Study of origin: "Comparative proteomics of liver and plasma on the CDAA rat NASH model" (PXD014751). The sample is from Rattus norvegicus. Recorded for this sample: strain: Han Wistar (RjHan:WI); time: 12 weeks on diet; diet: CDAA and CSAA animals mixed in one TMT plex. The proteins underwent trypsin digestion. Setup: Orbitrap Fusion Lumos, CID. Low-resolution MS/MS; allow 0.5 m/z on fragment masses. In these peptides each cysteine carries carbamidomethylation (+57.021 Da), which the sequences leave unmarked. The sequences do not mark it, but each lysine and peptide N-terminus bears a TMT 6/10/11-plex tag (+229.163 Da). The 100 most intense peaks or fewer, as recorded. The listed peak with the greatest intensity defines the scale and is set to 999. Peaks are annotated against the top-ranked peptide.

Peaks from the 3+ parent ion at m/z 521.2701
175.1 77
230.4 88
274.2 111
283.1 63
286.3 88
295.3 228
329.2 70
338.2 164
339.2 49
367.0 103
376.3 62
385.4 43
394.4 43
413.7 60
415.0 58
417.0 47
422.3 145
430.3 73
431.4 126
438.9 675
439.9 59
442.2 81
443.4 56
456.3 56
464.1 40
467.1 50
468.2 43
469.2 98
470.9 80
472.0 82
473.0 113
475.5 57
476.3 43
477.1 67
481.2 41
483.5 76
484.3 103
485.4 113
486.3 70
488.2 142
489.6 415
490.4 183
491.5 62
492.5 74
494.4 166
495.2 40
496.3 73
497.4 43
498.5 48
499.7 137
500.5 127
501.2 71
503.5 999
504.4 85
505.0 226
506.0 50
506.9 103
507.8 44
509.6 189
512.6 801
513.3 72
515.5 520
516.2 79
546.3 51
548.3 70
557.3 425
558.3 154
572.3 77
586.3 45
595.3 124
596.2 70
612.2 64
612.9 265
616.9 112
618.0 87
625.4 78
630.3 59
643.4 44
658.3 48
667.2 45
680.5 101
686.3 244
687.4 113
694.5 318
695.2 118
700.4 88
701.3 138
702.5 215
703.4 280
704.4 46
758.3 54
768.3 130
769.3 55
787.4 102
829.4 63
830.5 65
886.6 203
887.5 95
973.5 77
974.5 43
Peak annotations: 175.1 y1; 295.3 y4^2; 438.9 y7^2; 503.5 y8^2; 329.2 b1; 557.3 b3; 686.3 b4; 787.4 b5; 973.5 b7; 694.5 b10^2; 442.2 b2 or y3-H2O; 515.5 precursor-H2O^3; 558.3 b3+i; 687.4 b4+i; 974.5 b7+i
Peptide call: VLDETGEERER
Confidence: near certain
Close rivals: -
Calculated monoisotopic mass: 1560.7947 Da
Error: -4.0 ppm
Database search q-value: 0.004
From protein: HBS1-like protein (Hbs1l, Q6AXM7)
Taxon: Rattus norvegicus
Stretches of unproven order: L2-D3, G6-E7, E8-E10